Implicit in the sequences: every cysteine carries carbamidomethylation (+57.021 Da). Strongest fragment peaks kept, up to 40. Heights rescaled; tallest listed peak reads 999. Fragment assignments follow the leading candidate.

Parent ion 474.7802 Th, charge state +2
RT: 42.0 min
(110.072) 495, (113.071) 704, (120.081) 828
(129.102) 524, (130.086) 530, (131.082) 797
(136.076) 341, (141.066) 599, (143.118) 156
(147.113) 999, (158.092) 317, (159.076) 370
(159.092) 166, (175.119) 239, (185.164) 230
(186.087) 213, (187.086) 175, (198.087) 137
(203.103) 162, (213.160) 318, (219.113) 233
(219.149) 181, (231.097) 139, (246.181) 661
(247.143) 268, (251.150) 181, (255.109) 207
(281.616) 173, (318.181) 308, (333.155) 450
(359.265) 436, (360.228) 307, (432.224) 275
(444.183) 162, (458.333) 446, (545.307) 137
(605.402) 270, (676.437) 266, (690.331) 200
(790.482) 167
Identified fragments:
147.113  y1 +K
246.181  y2 +V
359.265  y3 +L
458.333  y4 +V
605.402  y5 +F
676.437  y6 +A
790.482  y7 +N
159.076  b2 +GT
129.102  y1-H2O
130.086  y1-NH3
141.066  b2-H2O
255.109  b3-H2O
131.082  a2
158.092  NA-CO internal
185.164  VL-CO internal
186.087  NA internal
213.160  VL internal
219.113  AF internal
219.149  FV-CO internal
247.143  FV internal
318.181  AFV internal
333.155  NAF internal
360.228  FVL internal
432.224  NAFV internal
120.081  Imm-F
Possible sequences: {"GTNAFVLVK": "confident"}
Mods: none; Elemental formula: C44H73N11O12; Mass error: +1.9 ppm; From protein: Large ribosomal subunit protein uL10 (rplJ, Q31QK5); Species: Synechococcus elongatus; Neutral mass: 947.546 Da

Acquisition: The sample under study is from Synechococcus elongatus PCC 7942 = FACHB-805. Recorded for this sample: strain: PCC 7942; material: isolated thylakoid membranes; genotype: wild type; medium: BG11; treatment: growth light (40 µmol photons m-2 s-1); time: 14 days. Proteins were subjected to digestion with trypsin. The mass spectrometer was Q Exactive.